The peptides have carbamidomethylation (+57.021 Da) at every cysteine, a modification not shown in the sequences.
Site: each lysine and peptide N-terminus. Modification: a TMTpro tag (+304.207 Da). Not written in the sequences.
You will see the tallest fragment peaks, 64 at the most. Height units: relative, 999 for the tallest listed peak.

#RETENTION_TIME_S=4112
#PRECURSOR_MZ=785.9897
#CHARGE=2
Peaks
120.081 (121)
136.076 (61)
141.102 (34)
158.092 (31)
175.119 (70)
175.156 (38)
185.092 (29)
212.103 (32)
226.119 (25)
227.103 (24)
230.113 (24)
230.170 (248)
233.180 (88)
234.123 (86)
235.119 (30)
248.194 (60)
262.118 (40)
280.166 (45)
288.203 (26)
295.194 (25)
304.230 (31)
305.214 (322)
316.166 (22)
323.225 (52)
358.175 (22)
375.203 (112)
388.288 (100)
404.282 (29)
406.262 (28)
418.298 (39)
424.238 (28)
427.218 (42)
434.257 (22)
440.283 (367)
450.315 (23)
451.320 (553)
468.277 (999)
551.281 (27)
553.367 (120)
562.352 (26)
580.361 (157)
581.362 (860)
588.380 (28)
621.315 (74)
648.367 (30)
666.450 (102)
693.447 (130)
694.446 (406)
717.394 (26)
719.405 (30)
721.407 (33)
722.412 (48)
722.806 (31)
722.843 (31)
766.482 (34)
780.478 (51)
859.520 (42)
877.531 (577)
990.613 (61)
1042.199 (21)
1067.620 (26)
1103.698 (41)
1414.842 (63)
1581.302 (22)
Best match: YLLPSLEK
Estimated probability: 99%
Modifications: only the fixed ones | Mass error: +1.3 ppm | Bonds covered: 7 of 7 | Order not shown by the fragments: none
Annotated peaks:
mz,ion
451.320,y1
580.361,y2
693.447,y3
780.478,y4
877.531,y5
990.613,y6
1103.698,y7
468.277,b1
581.362,b2
694.446,b3
562.352,y2-H2O
859.520,y5-H2O
440.283,a1
553.367,a2
666.450,a3
185.092,internal PS
427.218,internal PSLE
136.076,imm(Y)
305.214,whole tag

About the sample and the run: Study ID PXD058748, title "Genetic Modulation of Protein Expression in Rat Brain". The sample under study is from Rattus norvegicus. The enzyme used for digestion was trypsin. Data were collected with HCD fragmentation on Orbitrap Fusion.